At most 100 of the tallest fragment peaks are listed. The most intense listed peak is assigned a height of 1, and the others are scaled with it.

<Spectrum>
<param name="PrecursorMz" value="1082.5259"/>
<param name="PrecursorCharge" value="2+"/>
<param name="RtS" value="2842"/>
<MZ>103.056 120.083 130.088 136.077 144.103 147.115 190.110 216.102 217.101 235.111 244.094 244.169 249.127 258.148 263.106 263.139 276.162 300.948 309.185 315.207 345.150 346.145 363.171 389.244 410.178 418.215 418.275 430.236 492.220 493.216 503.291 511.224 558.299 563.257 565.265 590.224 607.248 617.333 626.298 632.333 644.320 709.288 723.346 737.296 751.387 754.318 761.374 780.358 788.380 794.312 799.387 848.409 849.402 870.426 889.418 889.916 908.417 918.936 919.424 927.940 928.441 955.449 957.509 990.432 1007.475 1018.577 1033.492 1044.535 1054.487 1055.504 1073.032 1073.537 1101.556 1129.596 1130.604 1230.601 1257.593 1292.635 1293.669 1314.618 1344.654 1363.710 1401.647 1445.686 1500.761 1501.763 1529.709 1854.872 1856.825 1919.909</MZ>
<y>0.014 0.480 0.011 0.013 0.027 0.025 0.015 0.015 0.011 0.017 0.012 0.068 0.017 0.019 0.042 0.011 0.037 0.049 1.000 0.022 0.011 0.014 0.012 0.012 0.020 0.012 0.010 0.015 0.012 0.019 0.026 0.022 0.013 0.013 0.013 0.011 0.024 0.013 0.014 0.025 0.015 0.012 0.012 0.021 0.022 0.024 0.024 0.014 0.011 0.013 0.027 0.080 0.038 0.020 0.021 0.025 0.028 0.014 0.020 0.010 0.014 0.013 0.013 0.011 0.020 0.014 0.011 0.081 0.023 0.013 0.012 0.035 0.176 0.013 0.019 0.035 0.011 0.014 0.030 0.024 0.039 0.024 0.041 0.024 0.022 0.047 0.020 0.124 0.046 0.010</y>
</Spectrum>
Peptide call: VYTGTLQSGSYVQNTSSDTR [0.90]
Chemical formula: C90H142N26O36; Error: +13.5 ppm; Matched intensity: 8%; Order not shown by the fragments: V1-Y2, T3-L6, S10-Y11, N14-T15, S16-D18, T19-R20
Explained peaks: 136.077 -> Y immonium, 263.139 -> b2+, 276.162 -> y2+, 565.265 -> y5+, 617.333 -> b6-H2O+, 780.358 -> y7+, 908.417 -> y8+, 990.432 -> y9-NH3+, 1007.475 -> y9+, 1073.537 -> prec-H2O++, 1257.593 -> y11+, 1314.618 -> y12+, 1401.647 -> y13+, 1529.709 -> y14+
Probably co-isolated: AGTMTTVHAYTASQALQDAPK, 2+, precursor 1081.55. Ions: 147.115 -> y1+, 244.169 -> y2+, 315.207 -> y3+, 430.236 -> y4+, 558.299 -> y5+, 563.257 -> b6+, 799.387 -> b8+, 870.426 -> b9+, 957.509 -> y9+, 1033.492 -> b10+, 1129.596 -> y11+, 1363.710 -> y13+, 1500.761 -> y14+

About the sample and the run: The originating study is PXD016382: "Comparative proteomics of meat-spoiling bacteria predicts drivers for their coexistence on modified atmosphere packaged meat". The sample: material: bacterial cells; medium: meat simulation medium; time: exponential growth phase. Proteins were cut into peptides with trypsin. Mass spectrometer: Q Exactive HF-X. Fragmentation method: HCD.